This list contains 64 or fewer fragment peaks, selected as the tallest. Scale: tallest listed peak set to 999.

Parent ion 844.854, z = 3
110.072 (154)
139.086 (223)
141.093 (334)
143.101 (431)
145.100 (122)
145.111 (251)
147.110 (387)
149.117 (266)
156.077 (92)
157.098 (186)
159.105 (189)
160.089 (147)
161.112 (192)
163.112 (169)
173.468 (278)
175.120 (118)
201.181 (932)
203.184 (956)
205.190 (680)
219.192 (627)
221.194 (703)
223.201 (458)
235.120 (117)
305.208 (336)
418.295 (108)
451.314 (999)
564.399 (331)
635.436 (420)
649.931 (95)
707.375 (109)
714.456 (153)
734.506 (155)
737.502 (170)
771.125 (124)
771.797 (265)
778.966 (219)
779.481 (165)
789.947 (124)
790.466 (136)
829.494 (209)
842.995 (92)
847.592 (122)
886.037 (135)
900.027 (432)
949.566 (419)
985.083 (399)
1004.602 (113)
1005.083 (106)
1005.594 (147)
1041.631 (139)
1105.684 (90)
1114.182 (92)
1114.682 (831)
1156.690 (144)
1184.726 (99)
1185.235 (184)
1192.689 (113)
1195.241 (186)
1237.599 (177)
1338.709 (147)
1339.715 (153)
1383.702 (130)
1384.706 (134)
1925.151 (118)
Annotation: y1 (451.314), y2 (564.399), y3 (635.436), y4 (734.506), y5 (847.592), y7 (1105.684), b1 (737.502), b3^2+ (649.931), b4^2+ (714.456), b5^2+ (778.966), b7^2+ (900.027), b8^2+ (949.566), b9^2+ (985.083), b10^2+ (1041.631), intact tag (305.208)
Hits:
  [+304.2054]-K[+304.2054]K[+304.2054]EEEELVALK[+304.2054], 99%
Bonds covered: 9 of 10
Precursor neutral mass: 2531.540 Da

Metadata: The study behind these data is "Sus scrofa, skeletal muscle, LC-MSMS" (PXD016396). The sample under study is from Sus scrofa domesticus. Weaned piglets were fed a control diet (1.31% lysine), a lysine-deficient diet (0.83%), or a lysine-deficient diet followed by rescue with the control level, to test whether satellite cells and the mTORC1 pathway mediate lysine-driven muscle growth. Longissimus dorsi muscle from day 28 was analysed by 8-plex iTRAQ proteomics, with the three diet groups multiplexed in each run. Protease used: trypsin. Tandem mass spectra were obtained on Orbitrap Fusion by means of HCD fragmentation.